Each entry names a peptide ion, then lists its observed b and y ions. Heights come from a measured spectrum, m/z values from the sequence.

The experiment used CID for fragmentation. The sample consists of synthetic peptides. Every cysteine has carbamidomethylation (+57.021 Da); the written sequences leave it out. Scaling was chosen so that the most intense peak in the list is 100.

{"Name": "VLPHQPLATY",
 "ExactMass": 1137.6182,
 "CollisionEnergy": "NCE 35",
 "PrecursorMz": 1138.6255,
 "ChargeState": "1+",
 "peak_list": [[447.271,3,"b4"],[564.303,12,"y5"],[575.330,41,"b5"],[672.383,1,"b6"],[692.361,9,"y6"],[785.467,7,"b7"],[829.420,4,"y7"],[856.504,25,"b8"],[926.473,100,"y8"],[957.552,24,"b9"],[1039.557,2,"y9"]]}

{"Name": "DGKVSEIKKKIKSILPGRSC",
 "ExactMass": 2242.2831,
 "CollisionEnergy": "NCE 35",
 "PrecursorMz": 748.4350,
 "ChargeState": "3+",
 "peak_list": [[266.081,1,"y2"],[301.151,4,"b3"],[308.650,1,"b6^2+"],[345.174,3,"y6^2+"],[400.219,13,"b4"],[401.716,3,"y7^2+"],[422.182,1,"y3"],[429.240,1,"b8^2+"],[479.203,2,"y4"],[487.251,4,"b5"],[493.287,2,"b9^2+"],[509.279,7,"y9^2+"],[557.335,8,"b10^2+"],[565.821,3,"y10^2+"],[576.256,89,"y5"],[613.877,24,"b11^2+"],[616.294,6,"b6"],[629.869,12,"y11^2+"],[677.924,59,"b12^2+"],[689.340,49,"y6"],[693.916,16,"y12^2+"],[721.440,15,"b13^2+"],[729.378,8,"b7"],[757.964,4,"y13^2+"],[777.983,39,"b14^2+"],[802.424,23,"y7"],[814.506,16,"y14^2+"],[834.525,100,"b15^2+"],[857.473,7,"b8"],[879.027,12,"y15^2+"],[883.051,4,"b16^2+"],[889.456,67,"y8"],[911.562,2,"b17^2+"],[922.543,69,"y16^2+"],[972.077,48,"y17^2+"],[985.568,8,"b9"],[989.612,2,"b18^2+"],[1017.551,18,"y9"],[1033.128,2,"b19^2+"],[1113.663,6,"b10"],[1130.635,8,"y10"],[1226.747,5,"b11"],[1258.730,3,"y11"]]}

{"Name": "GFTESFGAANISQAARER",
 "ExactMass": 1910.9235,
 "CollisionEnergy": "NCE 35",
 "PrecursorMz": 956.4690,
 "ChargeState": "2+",
 "peak_list": [[306.145,2,"b3"],[435.187,2,"b4"],[460.263,2,"y3"],[522.219,6,"b5"],[531.300,3,"y4"],[558.299,4,"y10^2+"],[593.818,3,"y11^2+"],[602.337,6,"y5"],[622.329,8,"y12^2+"],[669.288,2,"b6"],[695.863,14,"y13^2+"],[730.395,15,"y6"],[739.379,100,"y14^2+"],[797.346,2,"b8"],[803.900,7,"y15^2+"],[817.427,7,"y7"],[854.424,10,"y16^2+"],[868.384,3,"b9"],[869.413,3,"b17^2+"],[927.958,6,"y17^2+"],[930.512,13,"y8"],[982.427,1,"b10"],[1044.554,4,"y9"],[1095.510,4,"b11"],[1115.592,3,"y10"],[1182.543,2,"b12"],[1186.629,2,"y11"],[1243.650,5,"y12"],[1310.601,2,"b13"],[1390.719,3,"y13"],[1608.776,5,"b16"],[1737.819,23,"b17"]]}

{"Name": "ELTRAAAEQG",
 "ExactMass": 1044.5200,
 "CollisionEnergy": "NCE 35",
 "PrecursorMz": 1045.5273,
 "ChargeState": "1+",
 "peak_list": [[500.283,12,"b4"],[546.252,1,"y6"],[571.320,5,"b5"],[642.357,5,"b6"],[702.353,6,"y7"],[713.394,17,"b7"],[803.401,9,"y8"],[842.437,100,"b8"],[916.485,64,"y9"],[970.495,22,"b9"]]}

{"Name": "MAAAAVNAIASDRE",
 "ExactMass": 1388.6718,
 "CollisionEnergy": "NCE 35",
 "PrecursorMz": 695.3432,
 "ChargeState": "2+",
 "peak_list": [[274.122,10,"b3"],[304.162,14,"y2"],[345.159,10,"b4"],[381.193,2,"y7^2+"],[416.196,19,"b5"],[419.188,17,"y3"],[438.215,1,"y8^2+"],[487.749,8,"y9^2+"],[506.221,79,"y4"],[515.265,31,"b6"],[523.267,2,"y10^2+"],[558.786,7,"y11^2+"],[577.258,95,"y5"],[594.304,17,"y12^2+"],[621.817,100,"b13^2+"],[629.308,15,"b7"],[690.342,6,"y6"],[700.345,2,"b8"],[761.379,27,"y7"],[813.429,51,"b9"],[875.422,78,"y8"],[884.466,41,"b10"],[971.498,9,"b11"],[974.490,47,"y9"],[1045.527,30,"y10"],[1086.525,7,"b12"],[1116.564,14,"y11"],[1187.601,8,"y12"],[1242.626,5,"b13"],[1258.639,1,"y13"]]}